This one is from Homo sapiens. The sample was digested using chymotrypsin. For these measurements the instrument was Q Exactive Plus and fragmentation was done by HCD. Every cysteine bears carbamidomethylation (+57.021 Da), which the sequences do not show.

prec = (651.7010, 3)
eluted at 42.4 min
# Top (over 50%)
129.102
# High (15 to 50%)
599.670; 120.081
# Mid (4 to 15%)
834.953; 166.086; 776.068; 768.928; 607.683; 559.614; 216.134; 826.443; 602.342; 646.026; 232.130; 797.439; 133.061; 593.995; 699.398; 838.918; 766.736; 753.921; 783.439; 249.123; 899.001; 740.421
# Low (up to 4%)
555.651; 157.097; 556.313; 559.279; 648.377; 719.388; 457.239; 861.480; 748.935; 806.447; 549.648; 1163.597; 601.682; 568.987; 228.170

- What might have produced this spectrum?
  GVKGDVAVVRINSPNSKVN (confidence 0.99)

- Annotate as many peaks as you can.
  y1: 133.061
y2: 232.130
y13^2: 699.398
y14^2: 748.935
y15^2: 806.447
y16^2: 834.953
y17^2: 899.001
y17^3: 599.670
b2: 157.097
b5: 457.239
b6: 556.313
b13^2: 648.377
b15^2: 753.921
b16^2: 797.439
b17^2: 861.480
y14-NH3^2: 740.421
y16-NH3^2: 826.443
a2: 129.102
p-NH3^3: 646.026
internal SK: 216.134
internal VK: 228.170